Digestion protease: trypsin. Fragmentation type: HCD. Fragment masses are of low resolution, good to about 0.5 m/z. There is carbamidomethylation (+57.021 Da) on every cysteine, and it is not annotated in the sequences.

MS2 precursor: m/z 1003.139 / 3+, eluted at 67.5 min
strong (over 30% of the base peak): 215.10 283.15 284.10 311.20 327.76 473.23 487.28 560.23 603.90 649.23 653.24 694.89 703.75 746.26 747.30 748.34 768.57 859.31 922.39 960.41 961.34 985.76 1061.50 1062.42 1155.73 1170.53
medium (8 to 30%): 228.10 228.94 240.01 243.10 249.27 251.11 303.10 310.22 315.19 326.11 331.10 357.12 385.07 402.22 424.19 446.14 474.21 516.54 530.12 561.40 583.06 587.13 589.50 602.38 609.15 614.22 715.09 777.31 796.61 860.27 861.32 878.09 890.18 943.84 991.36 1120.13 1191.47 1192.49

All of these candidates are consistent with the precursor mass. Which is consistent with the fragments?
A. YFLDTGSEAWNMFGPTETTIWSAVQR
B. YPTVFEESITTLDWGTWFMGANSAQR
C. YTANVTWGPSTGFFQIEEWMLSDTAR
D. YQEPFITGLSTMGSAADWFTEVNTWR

Choice A (YFLDTGSEAWNMFGPTETTIWSAVQR). In terms of matched b and y ions, the counts are 14 for A, 2 for B, 0 for C and 2 for D.

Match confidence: almost certain, 99%
Fragment assignments:
* 303.10 = y2
* 402.22 = y3
* 473.23 = y4
* 560.23 = y5
* 746.26 = y6
* 859.31 = y7
* 960.41 = y8
* 1061.50 = y9
* 694.89 = y12 2+
* 1155.73 = y20 2+
* 311.20 = b2
* 424.19 = b3
* 1170.53 = b10
* 385.07 = y3-NH3
* 283.15 = a2
* 561.40 = y5 13C
* 860.27 = y7 13C